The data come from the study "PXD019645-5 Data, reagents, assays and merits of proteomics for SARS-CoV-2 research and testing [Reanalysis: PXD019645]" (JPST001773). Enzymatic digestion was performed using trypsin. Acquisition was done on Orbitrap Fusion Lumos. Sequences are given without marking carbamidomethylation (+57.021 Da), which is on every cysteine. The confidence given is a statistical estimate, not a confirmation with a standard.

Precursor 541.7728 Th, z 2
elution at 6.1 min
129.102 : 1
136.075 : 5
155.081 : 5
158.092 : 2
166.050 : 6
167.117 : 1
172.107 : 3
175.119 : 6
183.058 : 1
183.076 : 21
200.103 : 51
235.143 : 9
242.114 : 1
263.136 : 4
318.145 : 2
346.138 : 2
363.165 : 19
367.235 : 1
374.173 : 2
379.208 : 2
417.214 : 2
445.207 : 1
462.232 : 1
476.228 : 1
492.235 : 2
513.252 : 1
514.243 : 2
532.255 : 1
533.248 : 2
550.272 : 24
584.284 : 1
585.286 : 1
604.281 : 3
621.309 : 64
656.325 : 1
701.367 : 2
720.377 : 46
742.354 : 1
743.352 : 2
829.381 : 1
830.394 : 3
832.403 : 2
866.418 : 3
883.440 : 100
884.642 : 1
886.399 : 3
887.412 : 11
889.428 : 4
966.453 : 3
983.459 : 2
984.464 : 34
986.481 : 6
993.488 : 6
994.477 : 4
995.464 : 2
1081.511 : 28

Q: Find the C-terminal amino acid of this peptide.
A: The residue is arginine (R).

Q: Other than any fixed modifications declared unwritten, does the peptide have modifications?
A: No modification to report.

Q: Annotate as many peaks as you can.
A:
imm Y 136.075
y1-NH3 158.092
a2 172.107
y1 175.119
b2-NH3 183.076
b2 200.103
internal YV-CO 235.143
internal YV 263.136
b3-NH3 346.138
b3 363.165
y3 379.208
b4-NH3 445.207
b4 462.232
y4-NH3 476.228
y5-NH3 533.248
y5 550.272
y6-NH3 604.281
y6 621.309
y7 720.377
b8-H2O 743.352
y8-NH3 866.418
y8 883.440
y9-NH3 994.477

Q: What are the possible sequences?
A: AQYVAGNGFR
Estimated confidence: firm